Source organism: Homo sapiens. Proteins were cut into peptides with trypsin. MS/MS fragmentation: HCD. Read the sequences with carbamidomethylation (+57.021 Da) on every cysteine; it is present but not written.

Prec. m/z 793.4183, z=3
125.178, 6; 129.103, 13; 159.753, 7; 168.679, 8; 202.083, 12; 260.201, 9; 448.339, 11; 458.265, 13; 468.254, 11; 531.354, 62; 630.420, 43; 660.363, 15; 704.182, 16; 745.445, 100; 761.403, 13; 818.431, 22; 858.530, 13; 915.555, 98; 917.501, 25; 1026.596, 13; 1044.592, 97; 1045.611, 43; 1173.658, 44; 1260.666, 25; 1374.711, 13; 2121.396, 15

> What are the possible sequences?
1) TKEVTTTGVSNSEEGIDVGTLLK (near certain, 99%)

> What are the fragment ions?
{"129.103": "y1-H2O", "202.083": "internal SN", "260.201": "y2", "458.265": "b4", "531.354": "y5", "630.420": "y6", "660.363": "b6", "745.445": "y7", "761.403": "b7", "818.431": "b8", "858.530": "y8", "915.555": "y9", "917.501": "b9", "1026.596": "y10-H2O", "1044.592": "y10", "1173.658": "y11", "1260.666": "y12", "1374.711": "y13"}